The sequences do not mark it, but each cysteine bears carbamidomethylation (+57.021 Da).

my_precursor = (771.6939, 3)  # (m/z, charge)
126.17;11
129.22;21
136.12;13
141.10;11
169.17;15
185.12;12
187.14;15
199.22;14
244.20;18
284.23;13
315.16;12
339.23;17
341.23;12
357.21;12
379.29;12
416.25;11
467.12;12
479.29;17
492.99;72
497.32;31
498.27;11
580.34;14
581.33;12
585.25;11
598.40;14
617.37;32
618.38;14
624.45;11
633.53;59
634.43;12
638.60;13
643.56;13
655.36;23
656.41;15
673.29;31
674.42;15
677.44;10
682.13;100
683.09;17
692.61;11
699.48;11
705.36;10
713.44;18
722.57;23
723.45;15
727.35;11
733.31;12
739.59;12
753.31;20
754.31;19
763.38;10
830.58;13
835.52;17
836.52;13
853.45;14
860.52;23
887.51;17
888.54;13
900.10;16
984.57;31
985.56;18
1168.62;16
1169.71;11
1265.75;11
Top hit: no reliable match

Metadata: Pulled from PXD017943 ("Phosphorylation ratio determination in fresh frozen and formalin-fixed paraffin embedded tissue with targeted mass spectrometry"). The biological source of the sample is Homo sapiens. Experimental condition: material: fresh frozen brain tissue; clinical group: normal brain. Mass spectrometer used: Orbitrap Fusion Lumos. Fragments were measured at unit resolution, so match them within 0.5 m/z.